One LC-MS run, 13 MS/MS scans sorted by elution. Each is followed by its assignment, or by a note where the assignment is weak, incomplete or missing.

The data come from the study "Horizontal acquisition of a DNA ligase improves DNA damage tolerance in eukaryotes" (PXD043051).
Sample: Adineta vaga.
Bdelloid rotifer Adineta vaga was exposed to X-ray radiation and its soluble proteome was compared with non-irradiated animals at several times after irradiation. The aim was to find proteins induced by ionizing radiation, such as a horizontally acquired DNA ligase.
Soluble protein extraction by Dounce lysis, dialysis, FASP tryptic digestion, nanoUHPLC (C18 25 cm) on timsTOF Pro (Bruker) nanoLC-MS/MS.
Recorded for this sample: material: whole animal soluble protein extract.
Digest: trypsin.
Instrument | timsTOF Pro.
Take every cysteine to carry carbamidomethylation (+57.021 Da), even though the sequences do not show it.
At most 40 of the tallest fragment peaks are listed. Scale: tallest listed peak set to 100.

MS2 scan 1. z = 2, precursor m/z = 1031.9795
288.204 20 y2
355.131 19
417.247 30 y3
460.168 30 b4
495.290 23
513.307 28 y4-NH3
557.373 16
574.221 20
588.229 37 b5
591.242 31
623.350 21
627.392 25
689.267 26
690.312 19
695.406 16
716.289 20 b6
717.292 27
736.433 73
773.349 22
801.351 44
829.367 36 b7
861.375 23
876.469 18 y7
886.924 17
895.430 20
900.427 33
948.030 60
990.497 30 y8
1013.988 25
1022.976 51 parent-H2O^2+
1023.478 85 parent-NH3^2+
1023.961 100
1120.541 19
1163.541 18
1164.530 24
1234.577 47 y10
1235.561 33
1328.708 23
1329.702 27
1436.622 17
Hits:
  TDDQQQIDENTNMLEIR, firm

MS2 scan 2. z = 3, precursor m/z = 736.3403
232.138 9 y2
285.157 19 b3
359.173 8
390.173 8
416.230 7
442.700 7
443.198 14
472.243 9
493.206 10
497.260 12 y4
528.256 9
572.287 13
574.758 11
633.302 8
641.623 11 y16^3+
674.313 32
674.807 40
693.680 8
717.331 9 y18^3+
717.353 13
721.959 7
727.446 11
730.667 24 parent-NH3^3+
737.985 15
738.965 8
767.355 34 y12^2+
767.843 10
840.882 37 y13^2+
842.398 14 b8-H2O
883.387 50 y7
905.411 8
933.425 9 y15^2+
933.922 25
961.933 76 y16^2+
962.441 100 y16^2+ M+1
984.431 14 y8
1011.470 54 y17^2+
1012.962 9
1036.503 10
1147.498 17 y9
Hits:
  GQVGGQFWSIYTPCEHQGR, firm

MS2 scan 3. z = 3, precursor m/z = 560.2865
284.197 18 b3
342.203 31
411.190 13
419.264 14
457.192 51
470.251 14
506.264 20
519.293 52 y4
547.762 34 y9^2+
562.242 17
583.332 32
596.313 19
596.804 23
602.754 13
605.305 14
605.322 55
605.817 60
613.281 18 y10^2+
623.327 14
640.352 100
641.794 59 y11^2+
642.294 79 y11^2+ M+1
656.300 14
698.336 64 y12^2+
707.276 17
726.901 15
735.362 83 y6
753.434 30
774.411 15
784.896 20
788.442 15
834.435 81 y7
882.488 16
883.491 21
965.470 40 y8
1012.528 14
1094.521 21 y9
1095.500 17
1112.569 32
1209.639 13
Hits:
  GLLIGMEMVTDKESR, firm

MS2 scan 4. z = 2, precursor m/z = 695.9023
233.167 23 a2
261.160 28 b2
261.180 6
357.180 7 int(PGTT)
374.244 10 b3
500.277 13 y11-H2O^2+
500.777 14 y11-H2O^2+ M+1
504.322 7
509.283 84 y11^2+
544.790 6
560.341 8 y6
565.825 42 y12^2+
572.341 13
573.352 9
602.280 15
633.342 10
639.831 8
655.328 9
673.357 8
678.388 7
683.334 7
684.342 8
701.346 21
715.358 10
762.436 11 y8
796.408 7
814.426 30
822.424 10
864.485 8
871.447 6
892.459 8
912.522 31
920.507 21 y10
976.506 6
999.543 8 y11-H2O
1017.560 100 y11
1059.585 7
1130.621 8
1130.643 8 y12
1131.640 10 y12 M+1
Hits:
  FLLPGTTTGSVIGK, good

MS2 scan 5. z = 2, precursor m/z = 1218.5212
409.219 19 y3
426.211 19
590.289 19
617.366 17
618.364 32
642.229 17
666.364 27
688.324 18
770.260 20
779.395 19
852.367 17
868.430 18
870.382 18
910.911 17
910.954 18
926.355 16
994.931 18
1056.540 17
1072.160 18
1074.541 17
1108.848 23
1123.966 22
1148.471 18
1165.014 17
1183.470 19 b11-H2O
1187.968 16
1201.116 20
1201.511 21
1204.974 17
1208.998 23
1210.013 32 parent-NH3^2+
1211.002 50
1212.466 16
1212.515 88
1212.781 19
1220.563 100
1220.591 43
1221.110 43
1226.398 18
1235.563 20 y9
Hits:
  SCNSHNGMALEEEYEYLSFR, tentative

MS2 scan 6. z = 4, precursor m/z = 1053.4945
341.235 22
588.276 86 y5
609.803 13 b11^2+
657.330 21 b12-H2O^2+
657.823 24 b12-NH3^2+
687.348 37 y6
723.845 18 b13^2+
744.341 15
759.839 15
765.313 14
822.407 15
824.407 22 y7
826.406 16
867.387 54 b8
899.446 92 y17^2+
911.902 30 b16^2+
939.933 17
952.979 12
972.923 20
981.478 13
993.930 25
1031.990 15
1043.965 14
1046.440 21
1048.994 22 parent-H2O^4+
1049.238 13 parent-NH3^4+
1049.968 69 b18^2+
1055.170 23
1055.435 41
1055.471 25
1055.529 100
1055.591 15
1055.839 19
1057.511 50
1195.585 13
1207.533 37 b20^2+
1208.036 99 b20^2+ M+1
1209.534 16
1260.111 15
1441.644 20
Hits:
  KGPENPEDIHTIDSCEYIWESGVGFSQPTIHVPSNDR, good

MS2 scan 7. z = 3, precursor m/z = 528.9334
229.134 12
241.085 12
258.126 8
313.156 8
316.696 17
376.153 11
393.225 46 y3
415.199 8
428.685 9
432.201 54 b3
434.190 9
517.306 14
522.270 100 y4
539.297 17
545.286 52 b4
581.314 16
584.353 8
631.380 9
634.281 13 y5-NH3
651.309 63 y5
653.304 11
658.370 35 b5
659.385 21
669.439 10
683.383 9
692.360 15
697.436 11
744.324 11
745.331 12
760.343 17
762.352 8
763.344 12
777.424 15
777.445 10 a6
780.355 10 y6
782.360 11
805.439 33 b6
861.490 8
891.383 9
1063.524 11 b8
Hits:
  FFHLIFEEEFAR, firm

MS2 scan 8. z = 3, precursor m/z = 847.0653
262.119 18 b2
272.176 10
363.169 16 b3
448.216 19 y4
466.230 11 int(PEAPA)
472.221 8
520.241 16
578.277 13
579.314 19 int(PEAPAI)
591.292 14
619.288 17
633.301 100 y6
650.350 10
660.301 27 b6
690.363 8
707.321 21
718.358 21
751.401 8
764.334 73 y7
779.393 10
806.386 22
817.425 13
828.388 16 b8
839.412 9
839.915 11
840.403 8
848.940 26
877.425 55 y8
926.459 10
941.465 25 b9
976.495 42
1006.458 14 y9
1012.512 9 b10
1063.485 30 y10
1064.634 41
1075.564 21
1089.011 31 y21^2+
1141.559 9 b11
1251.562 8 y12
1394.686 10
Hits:
  NFTPEAPAIAEFSTGEIMGQSADR, firm
Looks chimeric with: WVDGFIVAVEADSSAK, charge 2, m/z 847.43; its peaks: 578.28: y6; 707.32: y7; 718.36: b6; 806.39: y8; 817.43: b7; 976.50: y10

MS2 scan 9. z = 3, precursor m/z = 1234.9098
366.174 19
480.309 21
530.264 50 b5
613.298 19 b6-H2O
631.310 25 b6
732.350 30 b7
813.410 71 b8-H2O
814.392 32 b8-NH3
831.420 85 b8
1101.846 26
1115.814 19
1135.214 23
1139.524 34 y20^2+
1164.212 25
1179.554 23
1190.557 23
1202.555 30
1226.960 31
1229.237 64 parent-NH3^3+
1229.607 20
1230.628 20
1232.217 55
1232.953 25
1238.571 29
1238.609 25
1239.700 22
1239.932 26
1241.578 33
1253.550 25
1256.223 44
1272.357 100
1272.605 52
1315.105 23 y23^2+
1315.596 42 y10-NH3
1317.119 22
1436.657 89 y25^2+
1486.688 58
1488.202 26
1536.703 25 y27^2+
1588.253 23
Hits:
  VNSTQTTVGWYSTGADM(+15.99)ISGANLIHEFYTHETR, tentative

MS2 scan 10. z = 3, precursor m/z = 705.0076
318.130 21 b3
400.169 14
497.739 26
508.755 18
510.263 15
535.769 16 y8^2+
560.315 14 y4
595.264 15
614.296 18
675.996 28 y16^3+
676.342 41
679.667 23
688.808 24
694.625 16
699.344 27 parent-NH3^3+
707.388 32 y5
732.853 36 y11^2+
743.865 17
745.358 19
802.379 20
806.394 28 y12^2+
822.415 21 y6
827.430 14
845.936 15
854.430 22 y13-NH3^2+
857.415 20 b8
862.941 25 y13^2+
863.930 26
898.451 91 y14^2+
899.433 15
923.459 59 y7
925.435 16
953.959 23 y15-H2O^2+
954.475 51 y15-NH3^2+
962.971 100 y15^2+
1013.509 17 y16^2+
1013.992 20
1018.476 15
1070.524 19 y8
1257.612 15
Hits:
  STEALFHAWFTDFHLYK, firm

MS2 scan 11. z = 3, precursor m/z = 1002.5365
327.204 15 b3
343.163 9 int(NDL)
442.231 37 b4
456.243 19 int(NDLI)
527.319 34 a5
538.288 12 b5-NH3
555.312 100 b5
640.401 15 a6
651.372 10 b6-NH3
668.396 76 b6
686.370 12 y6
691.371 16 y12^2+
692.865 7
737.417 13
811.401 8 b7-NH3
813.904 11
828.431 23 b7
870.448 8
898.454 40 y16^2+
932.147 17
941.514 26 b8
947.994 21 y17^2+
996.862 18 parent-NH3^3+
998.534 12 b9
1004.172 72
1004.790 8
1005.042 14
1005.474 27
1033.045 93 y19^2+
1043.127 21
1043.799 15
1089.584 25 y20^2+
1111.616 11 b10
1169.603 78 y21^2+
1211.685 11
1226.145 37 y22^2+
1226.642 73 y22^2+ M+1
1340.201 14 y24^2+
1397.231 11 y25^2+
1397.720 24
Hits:
  IVNDLICIGIVGIEDPVRDEVPEAIEK, good

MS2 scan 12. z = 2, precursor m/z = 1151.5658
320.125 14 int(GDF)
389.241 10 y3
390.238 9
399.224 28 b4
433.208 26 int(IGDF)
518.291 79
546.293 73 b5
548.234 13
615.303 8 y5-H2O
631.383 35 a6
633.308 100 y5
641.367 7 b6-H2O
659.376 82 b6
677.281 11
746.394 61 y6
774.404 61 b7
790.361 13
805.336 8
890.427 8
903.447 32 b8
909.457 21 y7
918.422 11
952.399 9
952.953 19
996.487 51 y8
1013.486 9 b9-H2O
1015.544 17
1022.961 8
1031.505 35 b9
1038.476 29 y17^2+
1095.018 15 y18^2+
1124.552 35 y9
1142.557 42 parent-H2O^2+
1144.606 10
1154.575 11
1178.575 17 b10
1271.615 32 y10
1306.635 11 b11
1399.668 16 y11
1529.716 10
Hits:
  IIGDFIDEQFQSYLDEELK, firm

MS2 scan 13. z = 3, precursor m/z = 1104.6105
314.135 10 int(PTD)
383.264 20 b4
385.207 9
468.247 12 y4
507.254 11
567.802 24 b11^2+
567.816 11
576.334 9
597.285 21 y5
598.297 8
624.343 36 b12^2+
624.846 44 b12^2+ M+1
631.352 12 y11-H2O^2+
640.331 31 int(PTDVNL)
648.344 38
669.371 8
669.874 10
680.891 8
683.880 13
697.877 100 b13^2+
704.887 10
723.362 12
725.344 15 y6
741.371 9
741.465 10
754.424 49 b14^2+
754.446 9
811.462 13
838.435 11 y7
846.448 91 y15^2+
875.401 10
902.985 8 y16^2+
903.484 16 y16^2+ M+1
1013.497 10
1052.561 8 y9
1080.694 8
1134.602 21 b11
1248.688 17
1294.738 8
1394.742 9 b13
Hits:
  VLAVPIHSDMALFLIPTDVNLTLLQESAYK, good